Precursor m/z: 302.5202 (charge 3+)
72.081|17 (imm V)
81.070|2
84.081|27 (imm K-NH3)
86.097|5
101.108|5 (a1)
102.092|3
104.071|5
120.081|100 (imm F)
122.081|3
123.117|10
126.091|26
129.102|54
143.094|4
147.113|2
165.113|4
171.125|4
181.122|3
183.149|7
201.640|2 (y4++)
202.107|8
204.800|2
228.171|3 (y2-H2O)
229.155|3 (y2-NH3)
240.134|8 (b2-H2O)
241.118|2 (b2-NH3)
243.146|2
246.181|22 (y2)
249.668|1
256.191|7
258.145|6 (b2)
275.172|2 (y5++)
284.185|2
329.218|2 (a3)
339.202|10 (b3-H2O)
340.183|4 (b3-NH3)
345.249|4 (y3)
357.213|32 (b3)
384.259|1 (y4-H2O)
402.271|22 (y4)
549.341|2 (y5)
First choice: KEVFGVKV
Reliability: near certain, 99%
Mods: none | Elemental formula: C43H72N10O11 | Theoretical neutral mass: 904.5382 Da | Precursor mass error: +0.6 ppm | Explained intensity: 64% | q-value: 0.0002 | Taxon: Homo sapiens | Observed mass: 904.539 Da | Residues whose order the peaks leave open: K1-E2, K7-V8

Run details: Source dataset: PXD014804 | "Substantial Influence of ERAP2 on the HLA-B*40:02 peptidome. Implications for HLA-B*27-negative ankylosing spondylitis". Sampled organism(s): Homo sapiens. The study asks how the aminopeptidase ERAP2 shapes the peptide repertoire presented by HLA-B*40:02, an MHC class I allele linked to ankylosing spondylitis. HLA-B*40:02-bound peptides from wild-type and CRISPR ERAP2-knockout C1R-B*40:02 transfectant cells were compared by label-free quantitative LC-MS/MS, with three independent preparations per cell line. No enzymatic digestion preceded the measurement of these peptides. The instrument was Q Exactive, and the fragmentation method was HCD.